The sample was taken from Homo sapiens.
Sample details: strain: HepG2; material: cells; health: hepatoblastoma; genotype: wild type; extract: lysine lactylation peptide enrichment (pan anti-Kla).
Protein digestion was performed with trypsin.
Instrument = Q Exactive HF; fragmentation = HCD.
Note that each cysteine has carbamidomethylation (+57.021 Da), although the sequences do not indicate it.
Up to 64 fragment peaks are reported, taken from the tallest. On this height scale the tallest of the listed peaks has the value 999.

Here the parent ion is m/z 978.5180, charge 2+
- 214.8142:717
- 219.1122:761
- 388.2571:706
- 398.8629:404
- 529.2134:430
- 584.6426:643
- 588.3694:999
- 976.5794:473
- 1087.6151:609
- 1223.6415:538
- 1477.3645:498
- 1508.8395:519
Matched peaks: y3 (388.2571); y4 (588.3694); y7 (976.5794); y12 (1508.8395); b2 (219.1122); y8-NH3 (1087.6151)
Top hit: FANDGSFLQQFLK[Lactyl]LQK
Match confidence: 0.40
Measured neutral mass: 1955.021 Da